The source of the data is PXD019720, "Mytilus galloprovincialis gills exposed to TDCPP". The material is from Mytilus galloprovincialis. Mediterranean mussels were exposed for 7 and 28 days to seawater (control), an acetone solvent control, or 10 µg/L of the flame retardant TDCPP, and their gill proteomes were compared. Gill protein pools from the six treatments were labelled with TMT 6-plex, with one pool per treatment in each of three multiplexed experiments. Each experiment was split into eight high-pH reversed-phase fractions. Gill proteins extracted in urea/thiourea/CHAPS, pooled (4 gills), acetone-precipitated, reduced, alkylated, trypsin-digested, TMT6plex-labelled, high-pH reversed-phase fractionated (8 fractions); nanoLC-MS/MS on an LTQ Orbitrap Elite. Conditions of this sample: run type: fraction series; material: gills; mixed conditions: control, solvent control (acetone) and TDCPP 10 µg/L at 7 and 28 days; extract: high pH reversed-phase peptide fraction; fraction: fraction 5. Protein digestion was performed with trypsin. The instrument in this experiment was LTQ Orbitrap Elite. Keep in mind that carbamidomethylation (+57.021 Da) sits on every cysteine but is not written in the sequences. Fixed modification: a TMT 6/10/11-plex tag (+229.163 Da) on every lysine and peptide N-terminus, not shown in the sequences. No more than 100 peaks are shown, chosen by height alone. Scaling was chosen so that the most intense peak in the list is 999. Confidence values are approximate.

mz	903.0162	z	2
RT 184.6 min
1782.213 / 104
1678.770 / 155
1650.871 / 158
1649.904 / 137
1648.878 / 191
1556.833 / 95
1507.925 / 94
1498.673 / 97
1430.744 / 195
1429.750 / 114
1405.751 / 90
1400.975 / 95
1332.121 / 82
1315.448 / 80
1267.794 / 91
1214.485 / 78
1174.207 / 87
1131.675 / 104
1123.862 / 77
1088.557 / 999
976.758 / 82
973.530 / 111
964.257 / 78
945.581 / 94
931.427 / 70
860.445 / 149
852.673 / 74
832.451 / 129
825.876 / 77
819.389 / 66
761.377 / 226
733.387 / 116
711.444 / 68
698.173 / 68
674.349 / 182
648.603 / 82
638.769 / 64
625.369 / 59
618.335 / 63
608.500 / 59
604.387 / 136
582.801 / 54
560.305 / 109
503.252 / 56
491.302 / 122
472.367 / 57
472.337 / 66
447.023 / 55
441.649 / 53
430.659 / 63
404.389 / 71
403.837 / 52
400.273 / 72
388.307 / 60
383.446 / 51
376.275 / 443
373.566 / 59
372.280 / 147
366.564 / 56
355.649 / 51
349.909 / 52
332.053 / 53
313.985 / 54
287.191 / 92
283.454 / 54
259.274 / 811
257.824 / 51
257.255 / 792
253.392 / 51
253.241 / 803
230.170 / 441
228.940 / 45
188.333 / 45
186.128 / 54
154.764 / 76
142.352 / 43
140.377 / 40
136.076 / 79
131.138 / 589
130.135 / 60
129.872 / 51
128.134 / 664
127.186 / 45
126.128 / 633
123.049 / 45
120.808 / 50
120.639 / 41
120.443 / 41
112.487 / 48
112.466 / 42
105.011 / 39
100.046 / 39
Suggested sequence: GICNSVLDILDK, confident
Molecular formula: C73[13C]8H139N17[15N]2O24S
Backbone bonds with an ion: 11 of 11
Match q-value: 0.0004
Species: Mytilus galloprovincialis
Observed mass: 1804.018 Da
Order not shown by the fragments: none
Fragment ions:
1088.557 b8
128.134 reporter ion
126.128 reporter ion
131.138 reporter ion
376.275 y1
230.170 intact tag
761.377 b5
1430.744 b11 M+1
674.349 b4
860.445 b6
372.280 a2
604.387 y3
832.451 a6
491.302 y2
733.387 a5
1429.750 b11
973.530 b7
560.305 b3
1131.675 y8
945.581 y6
287.191 b1
1405.751 y10
400.273 b2
130.135 reporter ion